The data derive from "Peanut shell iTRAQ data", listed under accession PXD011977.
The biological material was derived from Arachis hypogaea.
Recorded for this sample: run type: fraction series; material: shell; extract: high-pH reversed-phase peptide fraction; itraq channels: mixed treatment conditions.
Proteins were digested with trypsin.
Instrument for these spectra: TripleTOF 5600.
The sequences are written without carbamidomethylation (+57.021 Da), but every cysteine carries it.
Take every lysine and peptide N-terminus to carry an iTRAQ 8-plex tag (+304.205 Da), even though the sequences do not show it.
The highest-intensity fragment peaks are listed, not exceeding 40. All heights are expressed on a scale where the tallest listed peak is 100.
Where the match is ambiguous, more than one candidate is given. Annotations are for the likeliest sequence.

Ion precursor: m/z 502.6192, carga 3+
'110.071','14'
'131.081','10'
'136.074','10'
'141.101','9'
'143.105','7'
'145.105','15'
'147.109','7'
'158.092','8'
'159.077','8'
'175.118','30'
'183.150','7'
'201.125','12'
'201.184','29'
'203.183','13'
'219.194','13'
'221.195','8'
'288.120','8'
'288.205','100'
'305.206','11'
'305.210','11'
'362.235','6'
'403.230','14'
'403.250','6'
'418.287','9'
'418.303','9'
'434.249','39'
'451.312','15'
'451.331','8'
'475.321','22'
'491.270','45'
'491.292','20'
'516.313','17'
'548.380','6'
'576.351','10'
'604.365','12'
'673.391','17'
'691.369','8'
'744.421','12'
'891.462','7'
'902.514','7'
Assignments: 175.118 y1 +R | 288.205 y2 +L | 403.230 y3 +N[+0.9840] | 516.313 y4 +I | 744.421 y6 +EV | 434.249 b1 +E | 491.270 b2 +G | 604.365 b3 +I | 891.462 b6 +SAE | 158.092 y1-NH3 | 673.391 b4-H2O | 131.081 internal-SA-CO | 159.077 internal-SA | 201.125 internal-IS | 288.120 internal-SAE | 305.210 intact tag
Ranking:
* EGISAEVIN[+0.9840]LR (confidence 99%)
Molecular formula: C58[13C]7H112N17[15N]O22 | Calculated mass: 1504.8404 Da | Bond coverage: 9 of 10 | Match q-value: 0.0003 | Neutral mass: 1504.836 Da